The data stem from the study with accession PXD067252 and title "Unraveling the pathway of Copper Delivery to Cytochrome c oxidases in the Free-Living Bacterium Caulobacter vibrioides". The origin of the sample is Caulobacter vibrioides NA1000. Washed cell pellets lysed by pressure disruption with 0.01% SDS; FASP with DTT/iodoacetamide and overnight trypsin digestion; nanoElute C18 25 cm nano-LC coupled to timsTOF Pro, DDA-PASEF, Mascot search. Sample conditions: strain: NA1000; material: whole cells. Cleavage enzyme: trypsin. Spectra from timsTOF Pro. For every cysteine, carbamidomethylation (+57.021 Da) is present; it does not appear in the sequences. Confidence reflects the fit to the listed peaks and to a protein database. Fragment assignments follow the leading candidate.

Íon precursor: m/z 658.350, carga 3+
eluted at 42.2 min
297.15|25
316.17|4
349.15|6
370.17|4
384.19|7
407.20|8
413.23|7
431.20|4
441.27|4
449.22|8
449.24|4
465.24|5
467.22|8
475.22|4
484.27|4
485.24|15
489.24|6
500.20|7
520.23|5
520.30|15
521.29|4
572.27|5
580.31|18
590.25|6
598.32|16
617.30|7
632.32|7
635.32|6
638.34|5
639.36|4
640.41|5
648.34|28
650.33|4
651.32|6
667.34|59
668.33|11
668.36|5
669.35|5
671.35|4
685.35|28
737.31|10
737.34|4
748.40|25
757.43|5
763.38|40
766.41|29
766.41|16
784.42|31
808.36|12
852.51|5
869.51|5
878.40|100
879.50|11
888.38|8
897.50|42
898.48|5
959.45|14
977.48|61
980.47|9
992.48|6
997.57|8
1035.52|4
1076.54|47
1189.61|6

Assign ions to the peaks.
407.20 -> y(3), 520.30 -> y(4), 648.34 -> y(5), 763.38 -> y(6), 878.40 -> y(7), 977.48 -> y(8), 489.24 -> y(8)++, 1076.54 -> y(9), 1189.61 -> y(10), 297.15 -> b(3), 384.19 -> b(4), 485.24 -> b(5), 598.32 -> b(6), 685.35 -> b(7), 784.42 -> b(8), 897.50 -> b(9), 431.20 -> y(7)-NH3++, 959.45 -> y(8)-H2O, 467.22 -> b(5)-H2O, 580.31 -> b(6)-H2O, 667.34 -> b(7)-H2O, 668.33 -> b(7)-NH3, 766.41 -> b(8)-H2O, 879.50 -> b(9)-H2O, 869.51 -> a(9)

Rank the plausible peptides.
PQASTISVLVVDDQLTMR (99%)

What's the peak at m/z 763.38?
At m/z 763.38 the ion is y(6), which denotes the last 6 residues (DQLTMR), charge 1+.